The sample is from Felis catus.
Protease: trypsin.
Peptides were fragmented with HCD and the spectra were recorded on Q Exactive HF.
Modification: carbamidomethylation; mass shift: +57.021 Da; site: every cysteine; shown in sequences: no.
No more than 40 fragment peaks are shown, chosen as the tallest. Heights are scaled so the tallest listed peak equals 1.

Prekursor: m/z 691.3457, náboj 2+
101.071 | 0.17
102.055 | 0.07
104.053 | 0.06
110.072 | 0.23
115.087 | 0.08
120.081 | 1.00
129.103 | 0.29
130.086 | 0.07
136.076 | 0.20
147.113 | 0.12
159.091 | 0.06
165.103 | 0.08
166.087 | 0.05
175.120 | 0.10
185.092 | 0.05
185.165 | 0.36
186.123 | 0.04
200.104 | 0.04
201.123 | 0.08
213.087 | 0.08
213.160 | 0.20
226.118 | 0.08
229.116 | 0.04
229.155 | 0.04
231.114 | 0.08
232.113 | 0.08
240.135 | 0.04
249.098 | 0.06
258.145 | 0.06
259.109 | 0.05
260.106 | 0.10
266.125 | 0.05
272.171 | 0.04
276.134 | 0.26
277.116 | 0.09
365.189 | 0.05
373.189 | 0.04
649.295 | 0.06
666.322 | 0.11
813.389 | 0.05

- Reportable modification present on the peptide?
  Negative.

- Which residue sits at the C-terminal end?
  Phenylalanine (F)

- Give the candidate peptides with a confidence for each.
  QHVTEAFQFQF 90%

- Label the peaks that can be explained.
  101.071  a1
102.055  immonium E
110.072  immonium H
120.081  immonium F
166.087  y1
249.098  b2-NH3
266.125  b2
276.134  y2-H2O
277.116  y2-NH3
365.189  b3
649.295  b6-NH3
666.322  b6
813.389  b7

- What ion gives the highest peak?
  The peak at m/z 120.081 is assigned to immonium F, which represents the immonium ion of phenylalanine.

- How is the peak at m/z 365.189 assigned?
  The signal at m/z 365.189 is annotated b3: the first 3 residues (QHV), charge 1+.

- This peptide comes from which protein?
  D-3-phosphoglycerate dehydrogenase (PHGDH, A0ABI8A0S0), residues 523 to 533.